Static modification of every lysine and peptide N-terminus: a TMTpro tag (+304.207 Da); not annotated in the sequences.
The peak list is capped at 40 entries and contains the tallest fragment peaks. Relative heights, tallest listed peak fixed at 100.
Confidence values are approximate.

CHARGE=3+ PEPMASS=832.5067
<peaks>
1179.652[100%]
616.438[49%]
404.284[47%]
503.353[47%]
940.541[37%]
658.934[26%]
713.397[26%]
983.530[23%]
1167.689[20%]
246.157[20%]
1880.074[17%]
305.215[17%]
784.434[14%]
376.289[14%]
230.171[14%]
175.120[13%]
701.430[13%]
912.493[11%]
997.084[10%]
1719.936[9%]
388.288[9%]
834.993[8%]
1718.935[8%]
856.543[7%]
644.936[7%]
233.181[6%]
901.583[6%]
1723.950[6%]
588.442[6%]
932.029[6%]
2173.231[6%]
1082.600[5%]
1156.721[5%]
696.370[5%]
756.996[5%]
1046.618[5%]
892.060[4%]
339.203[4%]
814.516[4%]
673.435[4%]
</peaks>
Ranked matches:
1) VVLPNGKPVAQAPLQEAR (confidence 0.99)
Modifications: only the fixed ones | Mass error: +4.1 ppm | Cleavages seen: 12 of 17 | Source protein: Xin actin-binding repeat-containing protein 1 (Xirp1, O70373) | Location: 1007-1024 | Species: Mus musculus | Neutral mass: 2494.498 Da | Residues whose order the peaks leave open: P4-N5, G6-K7, P13-E16
Peak assignments:
175.120 y1
246.157 y2
713.397 y6
784.434 y7
912.493 y8
983.530 y9
1082.600 y10
1179.652 y11
834.993 y13 2+
1880.074 y15
940.541 y15 2+
997.084 y16 2+
1046.618 y17 2+
404.284 b1
503.353 b2
616.438 b3
658.934 b7 2+
756.996 b9 2+
856.543 b11 2+
892.060 b12 2+
696.370 y6-NH3
932.029 y15-NH3 2+
376.289 a1
588.442 a3
339.203 int PLQ
701.430 int PNGK
305.215 intact tag

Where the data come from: The sample derives from Mus musculus. Proteins were digested with trypsin. Instrument: Q Exactive HF, HCD.